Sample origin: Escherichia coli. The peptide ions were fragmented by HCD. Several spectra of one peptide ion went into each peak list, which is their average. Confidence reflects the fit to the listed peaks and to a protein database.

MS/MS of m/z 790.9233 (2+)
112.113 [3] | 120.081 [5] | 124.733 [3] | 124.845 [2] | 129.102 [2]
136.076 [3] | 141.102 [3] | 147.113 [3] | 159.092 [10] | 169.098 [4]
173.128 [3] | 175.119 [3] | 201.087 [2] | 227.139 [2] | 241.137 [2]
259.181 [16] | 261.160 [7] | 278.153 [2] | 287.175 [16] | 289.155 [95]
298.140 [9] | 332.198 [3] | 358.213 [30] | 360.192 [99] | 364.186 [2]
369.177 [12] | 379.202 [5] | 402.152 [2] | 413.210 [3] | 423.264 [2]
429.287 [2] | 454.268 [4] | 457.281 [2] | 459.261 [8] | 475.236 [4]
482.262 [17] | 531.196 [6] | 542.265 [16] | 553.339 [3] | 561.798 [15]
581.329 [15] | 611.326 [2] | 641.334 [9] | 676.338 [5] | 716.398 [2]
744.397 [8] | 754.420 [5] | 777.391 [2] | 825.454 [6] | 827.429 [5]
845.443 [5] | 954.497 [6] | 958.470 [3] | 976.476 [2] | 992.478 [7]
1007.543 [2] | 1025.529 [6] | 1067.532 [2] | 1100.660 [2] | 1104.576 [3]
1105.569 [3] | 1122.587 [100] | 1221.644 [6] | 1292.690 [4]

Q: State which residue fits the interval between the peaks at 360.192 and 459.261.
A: The peaks are 99.069 apart, matching valine (V) with residue mass 99.068.

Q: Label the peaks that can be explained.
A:
ion	m/z
y1	147.113
y2	278.153
y3	379.202
y4	542.265
y5	641.334
y6	754.420
y7	825.454
y8	954.497
y9	1025.529
y10	1122.587
y10^2	561.798
y11	1221.644
y11^2	611.326
y12	1292.690
b2	289.155
b3	360.192
b4	459.261
b8	827.429
y1-18	129.102
y10-18	1104.576
y10-17	1105.569
a2	261.160
a3	332.198
int(PA-28)	141.102
int(PA)	169.098
int(AE)	201.087
int(PAE)	298.140
int(VYT)	364.186
int(PAEA)	369.177
int(PAEAL)	482.262
int(PAEALV)	581.329
F immonium	120.081
Y immonium	136.076

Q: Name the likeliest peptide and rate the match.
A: [Formyl]-FLAVPAEALVYTMK
Confidence in the match: 99%
Alternatives: nothing close

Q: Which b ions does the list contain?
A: b2, b3, b4 and b8.

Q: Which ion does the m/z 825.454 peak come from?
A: At m/z 825.454: y7, corresponding to the last 7 residues (ALVYTMK), charge 1+.

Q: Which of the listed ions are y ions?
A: y1, y2, y3, y4, y5, y6, y7, y8, y9, y10, y11 and y12.